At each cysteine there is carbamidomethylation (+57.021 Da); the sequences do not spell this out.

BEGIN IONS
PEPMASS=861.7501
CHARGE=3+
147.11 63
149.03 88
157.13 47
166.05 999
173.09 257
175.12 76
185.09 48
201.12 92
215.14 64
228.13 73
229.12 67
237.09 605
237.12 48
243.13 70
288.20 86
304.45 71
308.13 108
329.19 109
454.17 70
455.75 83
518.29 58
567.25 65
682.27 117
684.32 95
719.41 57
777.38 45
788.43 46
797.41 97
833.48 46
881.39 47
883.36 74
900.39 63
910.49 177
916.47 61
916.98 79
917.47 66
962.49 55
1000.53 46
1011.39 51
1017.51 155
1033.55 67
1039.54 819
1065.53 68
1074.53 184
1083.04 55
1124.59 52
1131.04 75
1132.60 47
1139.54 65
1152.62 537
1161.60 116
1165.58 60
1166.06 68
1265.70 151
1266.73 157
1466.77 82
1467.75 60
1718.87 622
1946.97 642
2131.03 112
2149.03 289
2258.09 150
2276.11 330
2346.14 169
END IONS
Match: ATRPEELLELLGGSHDLDSNQAAM(ox)
Probability correct: 99%
Other possibilities: none
Calculated monoisotopic mass: 2582.2282 Da | Bond coverage: 17 of 23 | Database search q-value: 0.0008 | Source protein: FAST kinase domain-containing protein 4 (TBRG4, Q969Z0) | Position in protein: 79-102 | Organism: Homo sapiens
Labelled peaks: 166.05 y1+, 173.09 b2+, 201.12 internal DL-CO, 215.14 internal EL-CO, 228.13 internal LGG, 229.12 internal DL, 237.09 y2+, 243.13 internal EL, 308.13 y3+, 329.19 b3+, 455.75 b8++, 684.32 b6+, 797.41 b7+, 910.49 b8+, 916.47 b17++, 1017.51 b19++, 1039.54 b9+, 1065.53 b20-H2O++, 1074.53 b20++, 1152.62 b10+, 1165.58 b22-NH3++, 1265.70 b11+, 1466.77 b14+, 1718.87 b16+, 1946.97 b18+, 2131.03 b20-NH3+, 2258.09 b21-H2O+, 2276.11 b21+

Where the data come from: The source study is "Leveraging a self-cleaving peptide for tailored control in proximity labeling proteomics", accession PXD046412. Species: Homo sapiens. Sample conditions: material: cells; extract: streptavidin pull-down of biotinylated proteins. Proteins were proteolysed with trypsin. Measurements were performed with Q Exactive HF as the instrument. The software merged each recognised isotope cluster into one peak at charge 1.